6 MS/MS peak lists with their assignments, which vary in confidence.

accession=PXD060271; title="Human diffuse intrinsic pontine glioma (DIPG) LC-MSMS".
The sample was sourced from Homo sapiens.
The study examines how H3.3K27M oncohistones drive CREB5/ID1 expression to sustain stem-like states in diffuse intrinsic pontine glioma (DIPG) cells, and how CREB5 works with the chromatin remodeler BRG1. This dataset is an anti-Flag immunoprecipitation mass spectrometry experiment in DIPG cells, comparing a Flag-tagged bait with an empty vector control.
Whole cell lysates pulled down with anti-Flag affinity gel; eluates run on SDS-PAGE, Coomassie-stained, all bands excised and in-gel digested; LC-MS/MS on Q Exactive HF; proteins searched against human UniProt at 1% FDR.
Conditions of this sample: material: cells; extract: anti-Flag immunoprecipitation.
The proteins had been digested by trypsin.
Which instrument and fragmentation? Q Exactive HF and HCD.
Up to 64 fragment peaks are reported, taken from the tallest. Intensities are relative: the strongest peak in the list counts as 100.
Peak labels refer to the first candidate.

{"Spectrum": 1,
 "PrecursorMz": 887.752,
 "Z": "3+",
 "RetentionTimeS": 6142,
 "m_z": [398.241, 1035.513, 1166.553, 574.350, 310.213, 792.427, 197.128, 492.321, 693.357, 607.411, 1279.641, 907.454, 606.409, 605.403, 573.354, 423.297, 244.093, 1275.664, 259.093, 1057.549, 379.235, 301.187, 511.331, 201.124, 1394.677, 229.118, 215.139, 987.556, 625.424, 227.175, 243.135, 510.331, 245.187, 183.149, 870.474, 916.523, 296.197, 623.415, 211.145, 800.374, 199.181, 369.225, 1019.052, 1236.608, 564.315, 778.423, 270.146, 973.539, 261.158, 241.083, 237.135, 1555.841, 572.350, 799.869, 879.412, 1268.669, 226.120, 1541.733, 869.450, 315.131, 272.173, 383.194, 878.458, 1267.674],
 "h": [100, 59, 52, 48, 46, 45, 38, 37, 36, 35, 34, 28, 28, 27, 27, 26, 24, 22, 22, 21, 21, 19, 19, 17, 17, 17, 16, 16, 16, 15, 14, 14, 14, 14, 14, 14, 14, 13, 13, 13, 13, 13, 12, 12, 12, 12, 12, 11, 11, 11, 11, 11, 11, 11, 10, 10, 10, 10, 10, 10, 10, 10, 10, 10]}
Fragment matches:
245.19	y(2) +IL
237.14	b(2) +HV
564.32	b(5) +VLD
693.36	b(6) +E
792.43	b(7) +V
907.45	b(8) +D
1035.51	b(9) +Q
1166.55	b(10) +M
1279.64	b(11) +L
1394.68	b(12) +D
799.87	b(14)^2+ +M(ox)G
227.18	y(2)-H2O
315.13	int(ADQ)
800.37	b(14)^2+ iso1
Hits:
- HVVLDEVDQMLDM(ox)GFADQVEEIL | 0.99

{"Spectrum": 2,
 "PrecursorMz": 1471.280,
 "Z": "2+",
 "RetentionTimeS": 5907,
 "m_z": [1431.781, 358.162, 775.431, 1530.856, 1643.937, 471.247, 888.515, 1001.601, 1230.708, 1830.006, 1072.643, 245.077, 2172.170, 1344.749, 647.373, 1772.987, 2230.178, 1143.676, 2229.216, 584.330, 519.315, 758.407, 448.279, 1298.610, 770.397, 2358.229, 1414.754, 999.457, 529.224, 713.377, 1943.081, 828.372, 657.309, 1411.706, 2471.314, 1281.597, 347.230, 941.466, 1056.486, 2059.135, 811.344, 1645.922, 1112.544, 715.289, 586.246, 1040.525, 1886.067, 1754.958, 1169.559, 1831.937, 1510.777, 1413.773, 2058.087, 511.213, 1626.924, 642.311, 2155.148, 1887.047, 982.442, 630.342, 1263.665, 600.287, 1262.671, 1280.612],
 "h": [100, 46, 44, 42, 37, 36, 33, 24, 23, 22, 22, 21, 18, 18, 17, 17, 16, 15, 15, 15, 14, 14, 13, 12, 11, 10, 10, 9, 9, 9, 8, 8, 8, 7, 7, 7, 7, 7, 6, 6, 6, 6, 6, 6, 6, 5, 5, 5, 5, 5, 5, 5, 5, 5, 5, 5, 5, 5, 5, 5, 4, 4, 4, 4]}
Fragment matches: no assignments
Hits: unknown

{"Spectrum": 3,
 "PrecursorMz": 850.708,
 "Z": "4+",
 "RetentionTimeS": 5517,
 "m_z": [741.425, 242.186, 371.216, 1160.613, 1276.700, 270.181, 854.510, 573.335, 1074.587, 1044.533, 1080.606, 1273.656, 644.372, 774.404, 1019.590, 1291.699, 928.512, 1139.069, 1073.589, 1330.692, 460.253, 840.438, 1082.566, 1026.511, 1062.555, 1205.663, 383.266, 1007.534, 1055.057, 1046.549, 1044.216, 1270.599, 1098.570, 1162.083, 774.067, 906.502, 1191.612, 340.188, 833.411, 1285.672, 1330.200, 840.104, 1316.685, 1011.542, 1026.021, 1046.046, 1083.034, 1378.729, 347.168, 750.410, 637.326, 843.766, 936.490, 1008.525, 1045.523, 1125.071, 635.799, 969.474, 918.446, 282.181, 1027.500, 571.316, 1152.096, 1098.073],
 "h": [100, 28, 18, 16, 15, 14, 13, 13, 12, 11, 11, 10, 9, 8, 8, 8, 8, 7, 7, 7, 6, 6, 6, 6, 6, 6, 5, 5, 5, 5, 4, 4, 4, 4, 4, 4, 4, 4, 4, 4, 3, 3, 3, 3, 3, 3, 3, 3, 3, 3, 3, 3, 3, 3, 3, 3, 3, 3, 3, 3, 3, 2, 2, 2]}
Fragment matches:
347.17	y(3) +DGR
460.25	y(4) +L
573.34	y(5) +L
644.37	y(6) +A
741.43	y(7) +P
371.22	y(7)^2+
854.51	y(8) +I
1080.61	y(10) +PE
1291.70	y(12) +PN
1378.73	y(13) +S
1062.56	y(19)^2+
1098.07	y(20)^2+ +A
1044.22	y(28)^3+
270.18	b(2) +(cam)-VL
383.27	b(3) +L
906.50	b(8)
1019.59	b(9) +L
1205.66	b(10) +W
1276.70	b(11) +A
1011.54	b(17)^2+
1055.06	b(18)^2+ +S
1160.61	b(20)^2+ +PN
774.07	b(20)^3+
1273.66	b(22)^2+ +PE
1330.20	b(23)^2+ +I
1046.05	b(18)-H2O^2+
1046.55	b(18)-NH3^2+
1152.10	b(20)-NH3^2+
242.19	a(2)
282.18	int(IPA)
340.19	int(PEI)
774.40	b(20)^3+ iso1
1098.57	y(20)^2+ iso1
1330.69	b(23)^2+ iso1
Hits:
- (cam)-VLLSLEHGLWAPNLHFHSPNPEIPALLDGR | 0.55

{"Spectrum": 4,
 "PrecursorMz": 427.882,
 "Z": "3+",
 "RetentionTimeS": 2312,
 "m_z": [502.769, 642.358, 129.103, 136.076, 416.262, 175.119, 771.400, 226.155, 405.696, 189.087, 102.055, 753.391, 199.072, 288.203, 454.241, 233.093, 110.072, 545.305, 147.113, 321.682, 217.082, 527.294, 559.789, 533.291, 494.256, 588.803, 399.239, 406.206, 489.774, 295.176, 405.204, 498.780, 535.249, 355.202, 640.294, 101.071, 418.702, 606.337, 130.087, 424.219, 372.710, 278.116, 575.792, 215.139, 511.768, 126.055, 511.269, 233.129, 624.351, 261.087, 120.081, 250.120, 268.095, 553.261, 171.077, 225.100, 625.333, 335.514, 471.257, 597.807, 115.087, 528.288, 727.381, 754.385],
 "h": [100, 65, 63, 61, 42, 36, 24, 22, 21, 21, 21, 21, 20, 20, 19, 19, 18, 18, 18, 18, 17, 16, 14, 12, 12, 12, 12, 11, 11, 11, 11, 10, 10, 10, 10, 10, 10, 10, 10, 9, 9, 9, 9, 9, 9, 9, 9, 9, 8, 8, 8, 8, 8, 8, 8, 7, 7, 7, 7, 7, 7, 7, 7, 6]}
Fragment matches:
175.12	y(1) +R
288.20	y(2) +L
416.26	y(3) +Q
545.31	y(4) +E
642.36	y(5) +P
321.68	y(5)^2+
771.40	y(6) +E
498.78	y(8)^2+ +PK
533.29	y(9)^2+ +S(-h2o)
597.81	y(10)^2+ +E
217.08	b(2) +SE
640.29	b(6)
399.24	y(3)-NH3
527.29	y(4)-H2O
624.35	y(5)-H2O
625.33	y(5)-NH3
753.39	y(6)-H2O
489.77	y(8)-H2O^2+
588.80	y(10)-H2O^2+
199.07	b(2)-H2O
268.10	b(3)-H2O
189.09	a(2)
295.18	int(S(-h2o)PK)
424.22	int(ES(-h2o)PK)
101.07	imm(Q)
102.06	imm(E)
Hits:
- SES(-h2o)PKEPEQLR | 0.80

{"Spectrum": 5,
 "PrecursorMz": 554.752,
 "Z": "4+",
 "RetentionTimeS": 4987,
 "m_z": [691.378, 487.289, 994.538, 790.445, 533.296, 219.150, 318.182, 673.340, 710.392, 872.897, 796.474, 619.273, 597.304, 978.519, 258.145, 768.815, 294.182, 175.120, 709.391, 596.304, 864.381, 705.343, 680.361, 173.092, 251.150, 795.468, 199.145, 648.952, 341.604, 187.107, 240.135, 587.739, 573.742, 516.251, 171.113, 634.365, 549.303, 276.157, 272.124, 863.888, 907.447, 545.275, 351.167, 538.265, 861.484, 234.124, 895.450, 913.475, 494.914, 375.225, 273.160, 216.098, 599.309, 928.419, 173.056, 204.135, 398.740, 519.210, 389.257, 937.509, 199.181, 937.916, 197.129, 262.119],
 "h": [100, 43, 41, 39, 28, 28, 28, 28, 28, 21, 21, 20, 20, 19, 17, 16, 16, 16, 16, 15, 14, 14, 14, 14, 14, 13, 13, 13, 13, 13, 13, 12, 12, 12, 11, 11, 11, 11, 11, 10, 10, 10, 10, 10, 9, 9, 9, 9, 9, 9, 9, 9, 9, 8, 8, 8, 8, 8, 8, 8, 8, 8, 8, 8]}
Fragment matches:
276.16	y(2) +EK
375.23	y(3) +V
533.30	y(5) +GT
680.36	y(6) +F
895.45	y(8) +SQ
872.90	y(15)^2+
648.95	y(17)^3+ +AE
173.06	b(2) +GD
272.12	b(3) +V
587.74	b(11)^2+
768.82	b(14)^2+ +FSQ
258.15	y(2)-H2O
863.89	y(15)-H2O^2+
864.38	y(15)-NH3^2+
928.42	y(16)-H2O^2+
Hits:
- GDVAEGDLIEHFSQFGTVEK plus a calcium ion in place of two protons (+37.947 Da), site not determined | 0.40

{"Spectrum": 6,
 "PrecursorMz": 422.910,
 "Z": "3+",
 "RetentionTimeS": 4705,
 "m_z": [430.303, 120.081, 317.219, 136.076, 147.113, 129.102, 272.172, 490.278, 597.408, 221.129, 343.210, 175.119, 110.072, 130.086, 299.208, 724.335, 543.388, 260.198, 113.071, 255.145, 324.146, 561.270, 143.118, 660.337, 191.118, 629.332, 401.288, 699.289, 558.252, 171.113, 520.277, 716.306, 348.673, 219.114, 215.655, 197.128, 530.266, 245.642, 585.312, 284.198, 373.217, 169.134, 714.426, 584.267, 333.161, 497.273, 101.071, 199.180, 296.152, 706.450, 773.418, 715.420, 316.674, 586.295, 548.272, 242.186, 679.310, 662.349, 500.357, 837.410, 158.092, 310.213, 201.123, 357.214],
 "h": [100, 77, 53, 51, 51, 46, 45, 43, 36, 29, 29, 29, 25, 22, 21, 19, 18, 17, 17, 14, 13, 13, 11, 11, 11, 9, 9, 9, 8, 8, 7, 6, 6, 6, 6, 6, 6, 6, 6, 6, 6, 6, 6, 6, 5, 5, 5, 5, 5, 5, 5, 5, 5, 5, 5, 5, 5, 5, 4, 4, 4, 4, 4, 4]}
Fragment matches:
147.11	y(1) +K
260.20	y(2) +L
317.22	y(3) +G
430.30	y(4) +L
215.66	y(4)^2+
543.39	y(5) +I
706.45	y(6) +Y
333.16	b(2) +(cam)-M(ox)K
561.27	b(4) +LD
724.34	b(5) +Y
837.41	b(6) +I
129.10	y(1)-H2O
130.09	y(1)-NH3
242.19	y(2)-H2O
299.21	y(3)-H2O
497.27	b(4)-CH4SO
660.34	b(5)-CH4SO
773.42	b(6)-CH4SO
284.20	int(ILG)
357.21	int(KLD)
520.28	int(KLDY)
136.08	imm(Y)
Hits:
- (cam)-M(ox)KLDYILGLK | 0.55
- M(ox)K(cam)LDYILGLK | 0.20